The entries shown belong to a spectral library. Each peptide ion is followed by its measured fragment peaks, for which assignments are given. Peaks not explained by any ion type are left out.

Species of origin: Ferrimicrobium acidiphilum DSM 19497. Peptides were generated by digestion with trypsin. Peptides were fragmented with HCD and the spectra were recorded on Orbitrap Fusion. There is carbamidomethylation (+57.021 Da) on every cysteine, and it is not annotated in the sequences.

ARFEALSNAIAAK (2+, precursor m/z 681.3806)
129.102 20 y1-H2O
130.086 10 y1-NH3
147.112 35 y1
200.139 9 y2-H2O
218.149 38 y2
289.187 48 y3
445.231 11 b8 2+
480.748 56 b9 2+
537.291 29 b10 2+
572.808 26 b11 2+
672.865 12 p-NH3 2+
674.377 18 y7
688.378 18 b6
889.454 17 b8
960.489 100 b9
1045.575 23 a10
1073.571 75 b10
1116.620 19 a11
1144.606 82 b11
1215.645 82 b12
Assignment confidence: 99%

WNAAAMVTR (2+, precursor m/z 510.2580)
159.092 49 W immonium
175.119 4 y1
259.140 2 y2-NH3
273.136 2 a2
284.103 33 b2-NH3
301.130 26 b2
328.161 3 int NAAA
355.141 9 b3-NH3
372.167 14 b3
375.236 7 y3
426.177 3 b4-NH3
443.209 3 b4
501.747 39 p-NH3 2+
506.277 18 y4
577.315 49 y5
648.352 56 y6
719.389 100 y7
816.408 8 y8-NH3
833.432 54 y8
Assignment confidence: 99%

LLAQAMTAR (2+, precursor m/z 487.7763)
157.133 5 int LA-CO
185.129 6 int LA
199.180 41 a2
200.103 5 int AQ
227.175 23 b2
330.169 5 y6-H2O 2+
478.243 14 y4
549.282 30 y5
628.350 5 b6
677.341 23 y6
731.352 7 y7-NH3
748.377 100 y7
Assignment confidence: 99%